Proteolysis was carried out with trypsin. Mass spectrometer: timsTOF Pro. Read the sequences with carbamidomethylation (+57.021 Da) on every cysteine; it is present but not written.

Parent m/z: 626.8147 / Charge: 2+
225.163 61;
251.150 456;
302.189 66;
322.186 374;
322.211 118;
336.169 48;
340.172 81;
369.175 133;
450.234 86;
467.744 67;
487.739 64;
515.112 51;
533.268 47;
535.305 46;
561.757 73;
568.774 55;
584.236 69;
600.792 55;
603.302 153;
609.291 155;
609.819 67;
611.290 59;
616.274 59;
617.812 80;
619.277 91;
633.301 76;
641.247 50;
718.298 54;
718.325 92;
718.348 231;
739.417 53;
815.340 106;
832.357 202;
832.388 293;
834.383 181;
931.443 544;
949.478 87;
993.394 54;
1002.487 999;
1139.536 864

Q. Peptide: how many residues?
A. Peptide length = 11 residues.

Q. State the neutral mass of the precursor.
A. Evaluating 2 × (m/z − 1.00728) gives 1251.615 Da.

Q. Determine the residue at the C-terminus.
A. Arginine, R.

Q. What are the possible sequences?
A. LHAVNDAEVER 99%

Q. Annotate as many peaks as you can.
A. y9 = 1002.487; y10 = 1139.536; y8 = 931.443; b2 = 251.150; b3 = 322.186; y7 = 832.388; y6 = 718.348; y5 = 603.302; y7-NH3 = 815.340; b9 = 949.478; precursor-H2O++ = 617.812; b6-NH3 = 633.301; y10-NH3++ = 561.757; b5 = 535.305

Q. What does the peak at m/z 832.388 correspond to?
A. m/z 832.388 is identified as y7, representing the last 7 residues (NDAEVER), charge 1+.

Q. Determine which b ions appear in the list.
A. b2, b3, b5 and b9.

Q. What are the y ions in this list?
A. y5, y6, y7, y8, y9 and y10.